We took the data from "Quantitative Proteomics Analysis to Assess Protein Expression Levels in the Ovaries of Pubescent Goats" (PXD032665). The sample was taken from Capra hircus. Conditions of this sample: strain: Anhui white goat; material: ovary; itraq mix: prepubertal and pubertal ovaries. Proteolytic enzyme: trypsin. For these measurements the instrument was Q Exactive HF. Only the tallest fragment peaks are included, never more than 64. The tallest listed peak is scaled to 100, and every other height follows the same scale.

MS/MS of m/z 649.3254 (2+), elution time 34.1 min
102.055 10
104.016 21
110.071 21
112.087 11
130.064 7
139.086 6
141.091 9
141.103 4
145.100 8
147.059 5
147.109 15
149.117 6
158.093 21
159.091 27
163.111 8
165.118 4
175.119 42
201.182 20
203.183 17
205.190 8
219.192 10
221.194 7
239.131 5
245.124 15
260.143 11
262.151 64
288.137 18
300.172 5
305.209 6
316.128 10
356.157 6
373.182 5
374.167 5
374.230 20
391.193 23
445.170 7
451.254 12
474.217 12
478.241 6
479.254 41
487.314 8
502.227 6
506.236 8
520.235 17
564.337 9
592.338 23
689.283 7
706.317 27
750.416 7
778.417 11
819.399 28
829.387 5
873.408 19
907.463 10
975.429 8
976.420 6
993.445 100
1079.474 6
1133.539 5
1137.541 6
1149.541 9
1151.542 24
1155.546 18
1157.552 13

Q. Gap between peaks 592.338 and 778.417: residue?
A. The observed gap, 186.079, agrees with the residue mass of tryptophan (W), 186.079.

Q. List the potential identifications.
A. [iTRAQ8plex]-C[Propionamide]LWEESR
How sure: 90%

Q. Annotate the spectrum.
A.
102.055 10 immonium E
104.016 21 unassigned
110.071 21 unassigned
112.087 11 immonium R-NH3
130.064 7 unassigned
139.086 6 unassigned
141.091 9 unassigned
141.103 4 unassigned
145.100 8 unassigned
147.059 5 unassigned
147.109 15 unassigned
149.117 6 unassigned
158.093 21 y(1)-NH3+
159.091 27 immonium W
163.111 8 unassigned
165.118 4 unassigned
175.119 42 y(1)+
201.182 20 unassigned
203.183 17 unassigned
205.190 8 unassigned
219.192 10 unassigned
221.194 7 unassigned
239.131 5 unassigned
245.124 15 y(2)-NH3+
260.143 11 unassigned
262.151 64 y(2)+
288.137 18 unassigned
300.172 5 internal LW
305.209 6 unassigned
316.128 10 internal WE
356.157 6 unassigned
373.182 5 y(3)-H2O+
374.167 5 y(3)-NH3+
374.230 20 unassigned
391.193 23 y(3)+
445.170 7 internal WEE
451.254 12 unassigned
474.217 12 unassigned
478.241 6 unassigned
479.254 41 b(1)+
487.314 8 unassigned
502.227 6 y(4)-H2O+
506.236 8 unassigned
520.235 17 y(4)+
564.337 9 unassigned
592.338 23 b(2)+
689.283 7 y(5)-NH3+
706.317 27 y(5)+
750.416 7 unassigned
778.417 11 b(3)+
819.399 28 y(6)+
829.387 5 unassigned
873.408 19 unassigned
907.463 10 b(4)+
975.429 8 unassigned
976.420 6 unassigned
993.445 100 unassigned
1079.474 6 unassigned
1133.539 5 unassigned
1137.541 6 unassigned
1149.541 9 unassigned
1151.542 24 unassigned
1155.546 18 unassigned
1157.552 13 unassigned

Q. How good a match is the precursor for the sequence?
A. The expected m/z is 649.3292, making the error -5.9 ppm.